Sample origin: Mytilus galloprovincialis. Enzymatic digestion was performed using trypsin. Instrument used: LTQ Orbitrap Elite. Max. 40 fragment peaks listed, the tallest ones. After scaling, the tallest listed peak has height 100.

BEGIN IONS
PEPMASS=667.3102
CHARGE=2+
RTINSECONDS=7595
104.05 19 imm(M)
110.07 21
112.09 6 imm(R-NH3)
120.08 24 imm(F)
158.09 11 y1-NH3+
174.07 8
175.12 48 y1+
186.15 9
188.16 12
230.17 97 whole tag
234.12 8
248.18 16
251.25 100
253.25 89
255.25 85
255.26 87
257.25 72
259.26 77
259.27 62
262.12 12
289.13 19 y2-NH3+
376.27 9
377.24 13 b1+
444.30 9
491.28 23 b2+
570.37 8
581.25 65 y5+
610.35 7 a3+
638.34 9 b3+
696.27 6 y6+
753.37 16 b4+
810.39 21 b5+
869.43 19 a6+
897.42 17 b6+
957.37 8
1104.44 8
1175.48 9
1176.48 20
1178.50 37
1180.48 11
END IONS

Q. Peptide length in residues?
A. The peptide has 9 residues.

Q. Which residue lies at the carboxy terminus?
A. It is arginine (R).

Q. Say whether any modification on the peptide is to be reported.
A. Yes - a TMT 6/10/11-plex tag on the N-terminus.

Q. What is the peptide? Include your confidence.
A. (tmt)-FNFDGSMMR
Match confidence: firm

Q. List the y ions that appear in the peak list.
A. y1, y5 and y6.

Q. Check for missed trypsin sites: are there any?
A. Zero missed sites.